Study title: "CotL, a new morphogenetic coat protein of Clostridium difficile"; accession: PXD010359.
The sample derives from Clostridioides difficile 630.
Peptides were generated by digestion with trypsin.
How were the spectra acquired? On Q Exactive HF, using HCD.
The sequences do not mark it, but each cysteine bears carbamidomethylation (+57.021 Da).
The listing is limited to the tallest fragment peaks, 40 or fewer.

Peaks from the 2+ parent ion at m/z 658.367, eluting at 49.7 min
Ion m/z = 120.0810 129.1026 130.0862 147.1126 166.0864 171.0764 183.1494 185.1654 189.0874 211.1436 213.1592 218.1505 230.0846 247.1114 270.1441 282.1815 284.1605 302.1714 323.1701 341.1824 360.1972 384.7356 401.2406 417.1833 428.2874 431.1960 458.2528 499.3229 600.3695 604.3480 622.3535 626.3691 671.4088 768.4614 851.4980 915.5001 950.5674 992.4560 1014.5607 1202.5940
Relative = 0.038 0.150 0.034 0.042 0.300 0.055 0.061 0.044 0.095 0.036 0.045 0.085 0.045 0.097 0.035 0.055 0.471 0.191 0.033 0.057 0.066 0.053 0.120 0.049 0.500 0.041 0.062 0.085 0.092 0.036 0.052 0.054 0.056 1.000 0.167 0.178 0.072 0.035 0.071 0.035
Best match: STIVM(ox)PATAPLAK
Est. probability: 99%
Modified residues: oxidation on M5
Formula: C58H102N14O18S
Calculated monoisotopic mass: 1314.7217 Da
Bonds covered: 10 of 12
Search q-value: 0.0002
Neutral mass: 1314.719 Da
Annotated peaks:
129.10	y1-H2O
130.09	y1-NH3
147.11	y1
171.08	b2-H2O
183.15	int. PL-CO
185.17	int. IV-CO
189.09	b2
211.14	int. PL
213.16	int. IV
218.15	y2
247.11	int. VM(ox)
270.14	int. PAT
282.18	int. APL
284.16	b3-H2O
302.17	b3
341.18	int. PATA
360.20	int. IVM(ox)
384.74	y8^2
401.24	b4
417.18	int. M(ox)PAT
428.29	y4
458.25	y9^2
499.32	y5
600.37	y6
626.37	precursor-CH4SO^2
671.41	y7
768.46	y8
851.50	y9-CH4SO
915.50	y9
950.57	y10-CH4SO
1014.56	y10